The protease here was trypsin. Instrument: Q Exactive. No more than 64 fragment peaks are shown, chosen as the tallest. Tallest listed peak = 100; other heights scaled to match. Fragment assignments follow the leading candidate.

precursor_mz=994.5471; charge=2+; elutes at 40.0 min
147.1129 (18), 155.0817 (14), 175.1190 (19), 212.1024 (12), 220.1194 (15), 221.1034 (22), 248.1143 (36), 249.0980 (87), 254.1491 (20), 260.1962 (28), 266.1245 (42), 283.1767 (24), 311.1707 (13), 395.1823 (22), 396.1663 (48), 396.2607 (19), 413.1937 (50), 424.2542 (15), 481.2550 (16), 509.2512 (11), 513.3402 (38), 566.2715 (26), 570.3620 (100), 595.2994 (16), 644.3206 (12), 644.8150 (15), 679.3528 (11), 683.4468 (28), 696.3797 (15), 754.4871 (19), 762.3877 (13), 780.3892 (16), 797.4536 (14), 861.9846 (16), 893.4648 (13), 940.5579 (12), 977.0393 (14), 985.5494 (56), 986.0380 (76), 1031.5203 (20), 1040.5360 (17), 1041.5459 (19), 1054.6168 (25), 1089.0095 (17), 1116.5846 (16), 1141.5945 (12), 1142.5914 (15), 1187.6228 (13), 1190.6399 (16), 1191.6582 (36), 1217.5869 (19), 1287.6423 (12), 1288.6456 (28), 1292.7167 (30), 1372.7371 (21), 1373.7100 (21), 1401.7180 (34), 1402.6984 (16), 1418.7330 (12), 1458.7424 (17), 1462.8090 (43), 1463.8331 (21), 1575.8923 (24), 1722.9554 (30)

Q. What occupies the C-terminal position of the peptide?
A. The residue is lysine (K).

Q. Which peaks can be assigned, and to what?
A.
* 147.1129 = y1
* 260.1962 = y2
* 513.3402 = y5
* 570.3620 = y6
* 683.4468 = y7
* 754.4871 = y8
* 940.5579 = y9
* 1054.6168 = y10
* 1191.6582 = y11
* 1292.7167 = y12
* 1462.8090 = y14
* 1575.8923 = y15
* 1722.9554 = y16
* 861.9846 = y16²⁺
* 266.1245 = b2
* 413.1937 = b3
* 696.3797 = b6
* 1418.7330 = b12
* 248.1143 = b2-H2O
* 249.0980 = b2-NH3
* 395.1823 = b3-H2O
* 396.1663 = b3-NH3
* 509.2512 = b4-NH3
* 566.2715 = b5-NH3
* 679.3528 = b6-NH3
* 780.3892 = b7-NH3
* 1031.5203 = b9-NH3
* 1217.5869 = b10-NH3
* 1287.6423 = b11-H2O
* 1288.6456 = b11-NH3
* 644.3206 = b11-H2O²⁺
* 644.8150 = b11-NH3²⁺
* 1401.7180 = b12-NH3
* 1458.7424 = b13-NH3
* 985.5494 = precursor-H2O²⁺
* 986.0380 = precursor-NH3²⁺
* 155.0817 = int. GP
* 212.1024 = int. GPG
* 254.1491 = int. PGV
* 311.1707 = int. GPGV

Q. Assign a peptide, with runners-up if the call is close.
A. QHFLGLTHNWAIGPGVLK, confident

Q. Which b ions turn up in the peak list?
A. b2, b3, b6 and b12.